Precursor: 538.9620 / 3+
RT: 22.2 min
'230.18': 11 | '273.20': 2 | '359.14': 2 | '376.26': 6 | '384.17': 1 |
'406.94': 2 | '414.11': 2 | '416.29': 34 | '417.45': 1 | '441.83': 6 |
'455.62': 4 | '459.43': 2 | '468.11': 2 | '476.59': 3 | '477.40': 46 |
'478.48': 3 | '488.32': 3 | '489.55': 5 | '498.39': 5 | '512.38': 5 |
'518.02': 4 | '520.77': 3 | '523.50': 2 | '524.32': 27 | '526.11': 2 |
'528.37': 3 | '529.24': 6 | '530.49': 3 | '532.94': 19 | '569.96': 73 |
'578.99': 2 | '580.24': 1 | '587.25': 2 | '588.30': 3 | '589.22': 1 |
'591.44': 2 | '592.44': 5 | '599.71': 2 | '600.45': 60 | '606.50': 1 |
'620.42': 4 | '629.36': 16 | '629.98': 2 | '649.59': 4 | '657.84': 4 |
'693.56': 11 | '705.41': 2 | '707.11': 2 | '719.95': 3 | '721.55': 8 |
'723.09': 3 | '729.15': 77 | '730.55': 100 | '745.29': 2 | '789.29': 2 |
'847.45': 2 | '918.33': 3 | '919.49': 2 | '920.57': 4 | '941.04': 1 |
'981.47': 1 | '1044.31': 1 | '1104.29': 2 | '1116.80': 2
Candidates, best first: no reliable match
Observed mass: 1613.864 Da

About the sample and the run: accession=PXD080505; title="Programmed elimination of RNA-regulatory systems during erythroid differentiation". The study's record names Homo sapiens and Mus musculus. Experimental condition: material: sorted blood reticulocytes; method: TMT multiplexed, SPS-MS3 with FAIMS; fraction: BPRP fraction 10. Proteins were cut into peptides with trypsin. The experiment used CID for fragmentation. Fragment tolerance: 0.5 m/z.